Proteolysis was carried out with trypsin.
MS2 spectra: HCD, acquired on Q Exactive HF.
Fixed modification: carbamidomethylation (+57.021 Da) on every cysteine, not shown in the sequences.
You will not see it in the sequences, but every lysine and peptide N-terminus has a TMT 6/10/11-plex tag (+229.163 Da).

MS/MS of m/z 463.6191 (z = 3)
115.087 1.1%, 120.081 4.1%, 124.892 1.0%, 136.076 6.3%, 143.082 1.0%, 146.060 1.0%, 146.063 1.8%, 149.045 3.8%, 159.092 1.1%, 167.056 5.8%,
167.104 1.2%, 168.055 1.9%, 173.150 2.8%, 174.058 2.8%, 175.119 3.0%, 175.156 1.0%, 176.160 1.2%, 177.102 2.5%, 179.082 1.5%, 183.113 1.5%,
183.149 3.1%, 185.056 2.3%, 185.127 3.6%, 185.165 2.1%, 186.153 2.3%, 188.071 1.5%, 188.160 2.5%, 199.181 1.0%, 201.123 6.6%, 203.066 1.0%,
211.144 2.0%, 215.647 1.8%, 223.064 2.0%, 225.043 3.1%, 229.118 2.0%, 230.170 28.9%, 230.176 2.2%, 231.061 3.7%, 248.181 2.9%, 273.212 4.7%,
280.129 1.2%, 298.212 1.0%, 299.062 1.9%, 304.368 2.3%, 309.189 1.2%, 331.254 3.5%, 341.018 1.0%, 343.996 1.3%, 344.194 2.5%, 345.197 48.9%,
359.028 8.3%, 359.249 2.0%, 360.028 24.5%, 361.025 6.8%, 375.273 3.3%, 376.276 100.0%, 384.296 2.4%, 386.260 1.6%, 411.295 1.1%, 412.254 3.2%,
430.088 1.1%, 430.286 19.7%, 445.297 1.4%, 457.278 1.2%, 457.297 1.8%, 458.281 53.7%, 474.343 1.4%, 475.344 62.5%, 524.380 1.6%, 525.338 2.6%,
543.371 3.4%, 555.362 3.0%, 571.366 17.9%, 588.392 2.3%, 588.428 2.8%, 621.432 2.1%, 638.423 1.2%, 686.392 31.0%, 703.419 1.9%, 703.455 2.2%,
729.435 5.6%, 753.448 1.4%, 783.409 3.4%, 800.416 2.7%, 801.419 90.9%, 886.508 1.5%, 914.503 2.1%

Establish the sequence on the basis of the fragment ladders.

At charge 3+, a precursor m/z of 463.6191 gives a neutral mass of 1387.835 Da.

y series, read from the C-terminus, starting from water plus a proton (19.018):
y1 376.276: +357.258 = K(+229.16)
y2 475.344: +99.068 = V
y3 588.428: +113.084 = L/I
y4 703.455: +115.027 = D
Final y -> MH+: 685.39 = unidentified residues

From a start of one proton (1.007), the b ions read from the N-terminal end:
b1 345.197: +344.190 = D with the terminal +229.16
b2 458.281: +113.084 = L/I
b3 571.366: +113.085 = L/I
b4 686.392: +115.026 = D
b5 801.419: +115.027 = D
b6 914.503: +113.084 = L/I
Remaining mass between the last b ion and MH+ - H2O: 456.33 = maybe K(+229.16) + V; order not shown

The match is the peptide DIIDDLVK. Its calculated mass is 1387.833 Da. These steps cannot tell L from I.

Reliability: 99%
Peaks accounted for:
* 376.28 = y1+
* 475.34 = y2+
* 588.43 = y3+
* 703.46 = y4+
* 345.20 = b1+
* 458.28 = b2+
* 571.37 = b3+
* 686.39 = b4+
* 801.42 = b5+
* 914.50 = b6+
* 359.25 = y1-NH3+
* 457.28 = y6-H2O++
* 783.41 = b5-H2O+
* 430.29 = a2+
* 543.37 = a3+
* 886.51 = a6+
* 201.12 = ID-CO internal
* 203.07 = DD-CO internal
* 229.12 = ID internal
* 231.06 = DD internal
* 230.17 = whole tag